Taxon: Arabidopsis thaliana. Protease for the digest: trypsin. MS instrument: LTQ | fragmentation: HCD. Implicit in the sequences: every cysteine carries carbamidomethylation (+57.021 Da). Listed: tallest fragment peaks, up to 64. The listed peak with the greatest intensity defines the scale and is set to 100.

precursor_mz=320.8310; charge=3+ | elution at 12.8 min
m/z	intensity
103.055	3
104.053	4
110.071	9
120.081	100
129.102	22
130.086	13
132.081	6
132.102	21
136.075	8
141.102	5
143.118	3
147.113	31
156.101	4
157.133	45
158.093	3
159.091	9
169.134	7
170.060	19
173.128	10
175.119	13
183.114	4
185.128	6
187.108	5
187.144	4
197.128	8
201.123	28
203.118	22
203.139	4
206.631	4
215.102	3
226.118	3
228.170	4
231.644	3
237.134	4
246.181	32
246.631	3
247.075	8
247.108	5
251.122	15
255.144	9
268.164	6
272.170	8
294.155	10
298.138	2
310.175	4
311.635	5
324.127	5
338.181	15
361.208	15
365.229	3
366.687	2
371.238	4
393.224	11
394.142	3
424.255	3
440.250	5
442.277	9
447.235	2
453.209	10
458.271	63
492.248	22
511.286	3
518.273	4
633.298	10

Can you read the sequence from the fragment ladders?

The precursor appears at m/z 320.8310 with charge 3+; its neutral mass is 959.471 Da.

y ladder (C-terminus first), start = water + proton (19.018):
y1 147.113: +128.095 = K
y2 310.175: +163.062 = Y
y3 447.235: +137.060 = H
y4 518.273: +71.038 = A
y5 633.298: +115.025 = D
Between the last y ion and the whole peptide (MH+): 327.18 = an unresolved gap

Result: <gap 327.18>DAHYK, incomplete where a mass is shown.

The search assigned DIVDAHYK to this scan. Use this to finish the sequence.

327.18 Da is DIV, whose residues add up to 327.179.
The peptide's calculated mass is 959.471 Da.

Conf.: 99%
What each peak is: 110.071 is immonium H; 129.102 is y1-H2O; 130.086 is y1-NH3; 136.075 is immonium Y; 147.113 is y1; 201.123 is a2; 310.175 is y2; 366.687 is y6^2; 447.235 is y3; 518.273 is y4; 633.298 is y5